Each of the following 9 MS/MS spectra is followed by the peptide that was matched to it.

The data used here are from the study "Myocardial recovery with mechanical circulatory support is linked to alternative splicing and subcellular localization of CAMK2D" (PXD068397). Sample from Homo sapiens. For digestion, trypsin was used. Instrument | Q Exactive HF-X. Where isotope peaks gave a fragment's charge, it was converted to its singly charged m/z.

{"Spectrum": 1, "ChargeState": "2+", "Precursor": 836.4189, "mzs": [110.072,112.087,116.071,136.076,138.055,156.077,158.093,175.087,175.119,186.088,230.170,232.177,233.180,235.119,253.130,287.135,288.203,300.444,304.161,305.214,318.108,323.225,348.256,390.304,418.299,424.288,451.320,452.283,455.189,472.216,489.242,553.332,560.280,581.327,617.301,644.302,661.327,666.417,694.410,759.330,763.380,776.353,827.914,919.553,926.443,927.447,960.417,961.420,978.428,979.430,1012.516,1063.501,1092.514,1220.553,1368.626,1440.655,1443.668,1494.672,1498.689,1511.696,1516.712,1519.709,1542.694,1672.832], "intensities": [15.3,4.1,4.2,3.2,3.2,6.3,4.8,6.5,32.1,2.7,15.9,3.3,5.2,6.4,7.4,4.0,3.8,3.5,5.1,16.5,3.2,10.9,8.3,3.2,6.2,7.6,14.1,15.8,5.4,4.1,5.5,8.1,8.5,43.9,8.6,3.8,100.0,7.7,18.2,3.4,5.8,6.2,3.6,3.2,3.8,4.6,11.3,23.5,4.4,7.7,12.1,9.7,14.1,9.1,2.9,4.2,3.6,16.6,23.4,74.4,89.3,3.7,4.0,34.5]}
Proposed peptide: [TMTpro]-FEIW[Oxidation]DTAGQER [very likely, 90%]
PTMs: a TMTpro tag on the N-terminus and oxidation on W4 | Order not fixed by the main ion series: G8-Q9
Fragment assignments: 112.087 immonium R-NH3, 158.093 y1-NH3, 175.119 y1, 186.088 int GQ, 287.135 y2-NH3, 304.161 y2, 305.214 cleaved tag, 318.108 int W[Oxidation]D, 424.288 a1, 452.283 b1, 472.216 y4-NH3, 489.242 y4, 553.332 a2, 560.280 y5, 581.327 b2, 644.302 y6-NH3, 661.327 y6, 666.417 a3, 694.410 b3, 759.330 y7-NH3, 776.353 y7, 827.914 prec-NH3++, 960.417 y8-H2O, 978.428 y8, 1220.553 y10

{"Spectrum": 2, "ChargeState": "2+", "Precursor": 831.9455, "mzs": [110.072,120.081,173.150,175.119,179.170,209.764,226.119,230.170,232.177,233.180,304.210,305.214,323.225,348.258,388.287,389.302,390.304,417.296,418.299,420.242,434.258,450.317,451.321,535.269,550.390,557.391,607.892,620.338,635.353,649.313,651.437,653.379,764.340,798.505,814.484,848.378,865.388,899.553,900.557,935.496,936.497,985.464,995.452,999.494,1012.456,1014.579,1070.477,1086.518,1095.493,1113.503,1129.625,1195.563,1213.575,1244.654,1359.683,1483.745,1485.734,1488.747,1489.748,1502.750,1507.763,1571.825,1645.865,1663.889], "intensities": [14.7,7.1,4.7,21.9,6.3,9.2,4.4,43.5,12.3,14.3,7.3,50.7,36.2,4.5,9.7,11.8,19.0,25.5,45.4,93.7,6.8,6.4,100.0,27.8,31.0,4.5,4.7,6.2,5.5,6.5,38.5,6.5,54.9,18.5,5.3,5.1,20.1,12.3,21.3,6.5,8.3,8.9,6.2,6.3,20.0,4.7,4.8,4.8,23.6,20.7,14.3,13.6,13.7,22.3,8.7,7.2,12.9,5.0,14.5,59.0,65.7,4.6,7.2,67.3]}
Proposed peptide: [TMTpro]-N[Deamidated]DNDTFTVK[TMTpro] [near certain, 99%]
PTMs: a TMTpro tag on the N-terminus, deamidation on N1 and a TMTpro tag on K9 | Order not fixed by the main ion series: none
Fragment assignments: 120.081 immonium F, 305.214 cleaved tag, 420.242 b1, 451.321 y1, 535.269 b2, 550.390 y2, 649.313 b3, 651.437 y3, 764.340 b4, 798.505 y4, 865.388 b5, 899.553 y5, 1012.456 b6, 1014.579 y6, 1095.493 b7-H2O, 1113.503 b7

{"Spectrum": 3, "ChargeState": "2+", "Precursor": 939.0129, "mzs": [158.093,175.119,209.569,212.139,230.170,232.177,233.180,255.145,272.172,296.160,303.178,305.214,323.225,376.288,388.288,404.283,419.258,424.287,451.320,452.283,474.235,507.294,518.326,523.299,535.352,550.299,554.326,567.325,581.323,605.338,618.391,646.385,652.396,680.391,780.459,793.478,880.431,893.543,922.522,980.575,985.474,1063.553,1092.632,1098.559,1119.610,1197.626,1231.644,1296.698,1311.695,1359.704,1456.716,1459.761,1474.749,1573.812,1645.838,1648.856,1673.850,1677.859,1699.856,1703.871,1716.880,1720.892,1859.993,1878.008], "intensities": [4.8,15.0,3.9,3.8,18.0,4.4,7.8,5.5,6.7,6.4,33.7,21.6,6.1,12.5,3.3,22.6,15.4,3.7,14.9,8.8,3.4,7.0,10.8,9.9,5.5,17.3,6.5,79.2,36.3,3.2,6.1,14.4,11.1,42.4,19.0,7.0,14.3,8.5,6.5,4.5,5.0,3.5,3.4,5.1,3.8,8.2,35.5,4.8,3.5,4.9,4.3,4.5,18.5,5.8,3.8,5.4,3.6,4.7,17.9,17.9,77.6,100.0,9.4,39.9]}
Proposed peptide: [TMTpro]-VNQPASFAVQLN[Deamidated]GAR [very likely, 90%]; alternatively [TMTpro]-VNQPASFAVQ[Deamidated]LNGAR [long shot, 10%]
Too few site-determining ions to place the modification firmly.
PTMs: a TMTpro tag on the N-terminus and deamidation on N12 | Order not fixed by the main ion series: P4-A5, S6-A8, V9-N12, G13-A14
Fragment assignments (top candidate): 158.093 y1-NH3, 175.119 y1, 303.178 y3, 305.214 cleaved tag, 376.288 a1, 404.283 b1, 518.326 b2, 618.391 a3, 646.385 b3, 1063.553 y10, 1119.610 b8, 1231.644 y12, 1359.704 y13, 1456.716 y14-NH3

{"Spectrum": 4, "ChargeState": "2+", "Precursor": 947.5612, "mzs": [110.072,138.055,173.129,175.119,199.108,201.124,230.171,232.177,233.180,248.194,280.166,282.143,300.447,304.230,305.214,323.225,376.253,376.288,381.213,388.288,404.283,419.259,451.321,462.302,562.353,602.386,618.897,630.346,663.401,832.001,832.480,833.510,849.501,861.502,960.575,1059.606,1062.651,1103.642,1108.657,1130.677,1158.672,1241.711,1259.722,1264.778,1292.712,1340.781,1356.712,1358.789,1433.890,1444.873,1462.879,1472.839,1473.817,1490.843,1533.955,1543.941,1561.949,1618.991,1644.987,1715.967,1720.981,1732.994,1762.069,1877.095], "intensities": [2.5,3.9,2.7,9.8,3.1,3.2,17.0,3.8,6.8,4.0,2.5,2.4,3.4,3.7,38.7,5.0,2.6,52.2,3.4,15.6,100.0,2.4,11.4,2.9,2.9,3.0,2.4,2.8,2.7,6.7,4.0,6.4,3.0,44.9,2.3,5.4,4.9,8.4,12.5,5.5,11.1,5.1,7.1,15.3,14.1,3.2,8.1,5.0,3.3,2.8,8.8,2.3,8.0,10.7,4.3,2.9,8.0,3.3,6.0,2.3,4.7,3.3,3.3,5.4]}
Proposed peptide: [TMTpro]-VPTTEK[TMTpro]PTVTVN [near certain, 99%]
PTMs: a TMTpro tag on the N-terminus and a TMTpro tag on K6 | Order not fixed by the main ion series: P2-T3, T4-E5, P7-T8
Fragment assignments: 173.129 int TV-CO, 199.108 int PT, 201.124 int TV, 305.214 cleaved tag, 376.288 a1, 404.283 b1, 562.353 int EK[TMTpro], 602.386 b3, 630.346 y6, 663.401 int TEK[TMTpro], 832.001 b10++, 832.480 b5, 861.502 int PTTEK[TMTpro], 1062.651 y7, 1264.778 b6, 1444.873 b8-H2O, 1462.879 b8, 1472.839 y11-H2O, 1473.817 y11-NH3, 1490.843 y11, 1533.955 a9, 1543.941 b9-H2O, 1561.949 b9, 1644.987 b10-H2O, 1762.069 b11

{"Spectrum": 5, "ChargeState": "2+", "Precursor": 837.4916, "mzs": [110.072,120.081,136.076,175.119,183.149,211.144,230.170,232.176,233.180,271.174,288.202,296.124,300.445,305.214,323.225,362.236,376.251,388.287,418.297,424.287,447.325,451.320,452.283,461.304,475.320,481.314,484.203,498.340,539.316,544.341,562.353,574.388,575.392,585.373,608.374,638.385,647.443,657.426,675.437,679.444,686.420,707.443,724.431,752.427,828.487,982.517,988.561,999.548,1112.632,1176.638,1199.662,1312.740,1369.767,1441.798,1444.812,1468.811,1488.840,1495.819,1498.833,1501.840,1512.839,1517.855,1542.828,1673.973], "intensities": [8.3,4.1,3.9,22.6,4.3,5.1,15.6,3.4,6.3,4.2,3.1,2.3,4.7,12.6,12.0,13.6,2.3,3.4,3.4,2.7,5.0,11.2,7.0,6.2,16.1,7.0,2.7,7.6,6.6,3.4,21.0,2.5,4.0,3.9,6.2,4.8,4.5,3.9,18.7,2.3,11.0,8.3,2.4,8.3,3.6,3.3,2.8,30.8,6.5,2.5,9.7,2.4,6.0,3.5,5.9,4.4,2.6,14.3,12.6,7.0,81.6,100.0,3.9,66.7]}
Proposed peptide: [TMTpro]-GLSLPSETSPLIR [near certain, 99%]
PTMs: a TMTpro tag on the N-terminus | Order not fixed by the main ion series: P5-E7, P10-L11
Fragment assignments: 175.119 y1, 271.174 y2-NH3, 288.202 y2, 305.214 cleaved tag, 362.236 b1, 447.325 a2, 475.320 b2, 481.314 y4-NH3, 498.340 y4, 544.341 b3-H2O, 562.353 b3, 585.373 y5, 647.443 a4, 657.426 b4-H2O, 675.437 b4, 686.420 y6, 828.487 prec-H2O++, 982.517 y9-NH3, 988.561 b7, 999.548 y9, 1112.632 y10, 1176.638 b9, 1199.662 y11, 1312.740 y12, 1673.973 prec

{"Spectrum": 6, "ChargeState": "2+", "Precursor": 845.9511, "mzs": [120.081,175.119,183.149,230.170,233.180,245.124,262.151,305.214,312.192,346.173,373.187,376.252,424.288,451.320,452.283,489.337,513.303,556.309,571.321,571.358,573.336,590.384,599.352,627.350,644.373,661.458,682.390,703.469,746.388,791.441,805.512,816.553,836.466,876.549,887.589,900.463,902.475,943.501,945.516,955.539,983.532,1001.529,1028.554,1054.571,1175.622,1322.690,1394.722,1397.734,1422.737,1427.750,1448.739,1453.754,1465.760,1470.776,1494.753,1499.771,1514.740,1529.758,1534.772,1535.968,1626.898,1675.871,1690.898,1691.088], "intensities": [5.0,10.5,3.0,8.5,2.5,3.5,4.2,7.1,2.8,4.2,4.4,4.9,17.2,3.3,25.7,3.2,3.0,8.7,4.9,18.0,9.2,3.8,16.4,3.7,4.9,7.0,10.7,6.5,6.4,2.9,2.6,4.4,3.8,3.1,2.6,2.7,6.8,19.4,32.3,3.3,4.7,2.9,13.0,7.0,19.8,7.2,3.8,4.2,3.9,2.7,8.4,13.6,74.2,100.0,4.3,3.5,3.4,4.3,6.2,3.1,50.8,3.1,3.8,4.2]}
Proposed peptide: [TMTpro]-FFM[Oxidation]PGFAPLTSR [near certain, 99%]
PTMs: a TMTpro tag on the N-terminus and oxidation on M3 | Order not fixed by the main ion series: P4-G5, P8-T10
Fragment assignments: 120.081 immonium F, 175.119 y1, 245.124 y2-NH3, 262.151 y2, 305.214 cleaved tag, 312.192 int PLT, 346.173 y3-NH3, 373.187 int PGFA, 424.288 a1, 452.283 b1, 556.309 y5-NH3, 571.358 a2, 573.336 y5, 599.352 b2, 627.350 y6-NH3, 644.373 y6, 682.390 b3-CH4SO, 746.388 b3, 791.441 y7, 836.466 b5-CH4SO, 900.463 b5, 945.516 y9, 983.532 b6-CH4SO, 1028.554 y10-CH4SO, 1054.571 b7-CH4SO, 1175.622 y11-CH4SO, 1690.898 prec

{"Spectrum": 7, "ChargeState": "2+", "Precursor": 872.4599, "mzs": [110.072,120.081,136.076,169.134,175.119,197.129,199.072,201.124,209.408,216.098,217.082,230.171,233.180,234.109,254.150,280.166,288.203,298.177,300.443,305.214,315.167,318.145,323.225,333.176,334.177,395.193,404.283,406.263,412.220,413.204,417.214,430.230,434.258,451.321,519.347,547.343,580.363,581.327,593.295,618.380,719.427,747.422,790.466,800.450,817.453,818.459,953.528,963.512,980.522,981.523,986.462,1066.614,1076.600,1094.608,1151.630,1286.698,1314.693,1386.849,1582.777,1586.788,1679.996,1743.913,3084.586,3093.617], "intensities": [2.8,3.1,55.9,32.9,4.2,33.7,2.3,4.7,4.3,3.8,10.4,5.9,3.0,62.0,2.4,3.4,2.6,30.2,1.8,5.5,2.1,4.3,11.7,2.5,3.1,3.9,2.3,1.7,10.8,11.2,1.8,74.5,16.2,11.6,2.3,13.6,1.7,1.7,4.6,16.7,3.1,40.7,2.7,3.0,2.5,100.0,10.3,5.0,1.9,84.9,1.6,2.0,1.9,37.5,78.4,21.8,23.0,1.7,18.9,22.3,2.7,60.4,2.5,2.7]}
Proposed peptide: [TMTpro]-EIAEAYLGYPVTN [near certain, 99%]
PTMs: a TMTpro tag on the N-terminus | Order not fixed by the main ion series: T12-N13
Fragment assignments: 136.076 immonium Y, 169.134 int PV-CO, 197.129 int PV, 201.124 int VT, 216.098 y2-H2O, 217.082 y2-NH3, 234.109 y2, 280.166 int PVT-H2O, 298.177 int PVT, 305.214 cleaved tag, 315.167 y3-H2O, 318.145 int GYP, 333.176 y3, 334.177 int YLG, 406.263 a1, 412.220 y4-H2O, 413.204 y4-NH3, 417.214 int GYPV, 430.230 y4, 434.258 b1, 519.347 a2, 547.343 b2, 593.295 y5, 618.380 b3, 719.427 a4, 747.422 b4, 790.466 a5, 800.450 b5-H2O, 818.459 b5, 953.528 a6, 963.512 b6-H2O, 981.523 b6, 1066.614 a7, 1076.600 b7-H2O, 1094.608 b7, 1151.630 b8, 1286.698 a9, 1314.693 b9, 1743.913 prec

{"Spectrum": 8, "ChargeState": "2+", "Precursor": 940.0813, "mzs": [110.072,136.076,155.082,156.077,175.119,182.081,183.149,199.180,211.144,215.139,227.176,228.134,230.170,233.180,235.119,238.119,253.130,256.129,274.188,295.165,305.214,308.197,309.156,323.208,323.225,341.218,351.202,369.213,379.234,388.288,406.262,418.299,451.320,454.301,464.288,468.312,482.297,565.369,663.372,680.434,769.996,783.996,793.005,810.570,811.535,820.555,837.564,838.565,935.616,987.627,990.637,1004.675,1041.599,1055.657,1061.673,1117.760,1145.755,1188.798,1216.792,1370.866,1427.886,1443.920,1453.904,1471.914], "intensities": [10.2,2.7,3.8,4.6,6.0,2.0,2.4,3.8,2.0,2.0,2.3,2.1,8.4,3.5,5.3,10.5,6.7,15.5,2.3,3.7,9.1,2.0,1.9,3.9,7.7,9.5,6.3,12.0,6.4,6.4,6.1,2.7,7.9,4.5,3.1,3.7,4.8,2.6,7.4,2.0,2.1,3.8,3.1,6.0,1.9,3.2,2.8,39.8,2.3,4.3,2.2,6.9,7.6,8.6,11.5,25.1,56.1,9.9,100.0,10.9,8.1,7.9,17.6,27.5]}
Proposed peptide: [TMTpro]-TK[TMTpro]PPLAPGTILY [near certain, 99%]
PTMs: a TMTpro tag on the N-terminus and a TMTpro tag on K2 | Order not fixed by the main ion series: P4-L5, P7-G8
Fragment assignments: 136.076 immonium Y, 155.082 int PG, 182.081 y1, 183.149 int PL-CO, 199.180 int IL-CO, 211.144 int PL, 215.139 int TI, 227.176 int IL, 238.119 int PGT-H2O, 256.129 int PGT, 295.165 y2, 305.214 cleaved tag, 308.197 int PPL, 369.213 int PGTI, 379.234 int PPLA, 406.262 b1, 482.297 int PGTIL, 663.372 y6, 783.996 b10-H2O++, 793.005 b10++, 810.570 a2, 820.555 b2-H2O, 838.565 b2, 935.616 b3, 1041.599 y10, 1117.760 a5, 1145.755 b5, 1188.798 a6, 1216.792 b6, 1370.866 b8, 1443.920 a9, 1453.904 b9-H2O, 1471.914 b9

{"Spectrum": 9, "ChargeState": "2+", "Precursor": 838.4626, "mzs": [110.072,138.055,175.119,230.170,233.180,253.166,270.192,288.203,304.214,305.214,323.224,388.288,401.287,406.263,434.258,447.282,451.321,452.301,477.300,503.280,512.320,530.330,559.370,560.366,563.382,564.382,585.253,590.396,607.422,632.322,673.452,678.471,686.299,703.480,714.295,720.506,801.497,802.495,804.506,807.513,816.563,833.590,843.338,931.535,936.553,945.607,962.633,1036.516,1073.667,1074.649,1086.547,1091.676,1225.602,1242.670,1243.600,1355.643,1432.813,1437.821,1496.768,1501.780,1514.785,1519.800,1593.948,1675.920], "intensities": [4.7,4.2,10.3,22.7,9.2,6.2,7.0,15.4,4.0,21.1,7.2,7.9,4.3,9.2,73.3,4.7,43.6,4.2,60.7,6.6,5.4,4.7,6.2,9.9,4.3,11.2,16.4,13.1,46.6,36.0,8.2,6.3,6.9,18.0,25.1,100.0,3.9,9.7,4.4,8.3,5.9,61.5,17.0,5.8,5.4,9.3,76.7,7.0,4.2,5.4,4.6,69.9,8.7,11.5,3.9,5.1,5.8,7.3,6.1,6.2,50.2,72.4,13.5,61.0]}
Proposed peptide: [TMTpro]-EC[Trioxidation]EEIIRK[TMTpro] [very likely, 90%]
PTMs: a TMTpro tag on the N-terminus, trioxidation on C2 and a TMTpro tag on K8 | Order not fixed by the main ion series: none
Fragment assignments: 270.192 int IR, 305.214 cleaved tag, 406.263 a1, 434.258 b1, 451.321 y1, 512.320 int EIIR, 585.253 b2, 590.396 y2-NH3, 607.422 y2, 686.299 a3, 703.480 y3-NH3, 714.295 b3, 720.506 y3, 816.563 y4-NH3, 833.590 y4, 843.338 b4, 945.607 y5-NH3, 962.633 y5, 1073.667 y6-H2O, 1074.649 y6-NH3, 1091.676 y6, 1225.602 b7, 1242.670 y7, 1675.920 prec